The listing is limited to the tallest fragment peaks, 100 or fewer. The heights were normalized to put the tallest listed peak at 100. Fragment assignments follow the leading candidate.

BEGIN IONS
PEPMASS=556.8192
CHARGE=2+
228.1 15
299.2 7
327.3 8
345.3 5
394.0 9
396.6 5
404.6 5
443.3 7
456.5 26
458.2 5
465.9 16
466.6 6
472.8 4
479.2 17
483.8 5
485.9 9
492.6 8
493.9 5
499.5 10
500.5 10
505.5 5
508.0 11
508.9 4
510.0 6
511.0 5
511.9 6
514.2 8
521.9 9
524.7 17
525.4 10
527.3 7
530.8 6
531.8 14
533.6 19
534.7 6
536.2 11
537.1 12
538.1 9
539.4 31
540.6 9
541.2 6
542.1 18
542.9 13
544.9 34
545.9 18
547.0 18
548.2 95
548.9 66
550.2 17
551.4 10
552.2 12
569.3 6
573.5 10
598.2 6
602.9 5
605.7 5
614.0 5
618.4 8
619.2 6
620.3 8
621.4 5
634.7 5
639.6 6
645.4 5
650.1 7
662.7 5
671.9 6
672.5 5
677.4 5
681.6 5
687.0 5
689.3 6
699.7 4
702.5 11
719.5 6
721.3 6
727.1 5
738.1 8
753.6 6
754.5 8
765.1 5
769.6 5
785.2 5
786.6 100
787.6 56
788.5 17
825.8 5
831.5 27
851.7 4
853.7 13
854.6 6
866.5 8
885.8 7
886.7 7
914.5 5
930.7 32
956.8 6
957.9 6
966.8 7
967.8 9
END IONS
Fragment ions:
  618.4 y5
  689.3 y6
  786.6 y7
  394.0 y7^2+
  228.1 b3
  327.3 b4
  299.2 a4
  548.2 p-H2O^2+
  787.6 y7 M+1
Sequence: GVAVPALDKDK, near certain, 99%
Modified residues: none
Formula: C49H85N13O16
Precursor mass error: +0.1 ppm
Cleavages seen: 4 of 10

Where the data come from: The biological source of the sample is Selaginella moellendorffii. The sample: run type: fraction series; material: green tissue; extract: native protein extract, size exclusion chromatography; fraction: SEC fraction 05. The sample was digested using trypsin. The experiment used Orbitrap Fusion Lumos as its mass spectrometer. The fragment scans are low resolution (about ±0.5 m/z).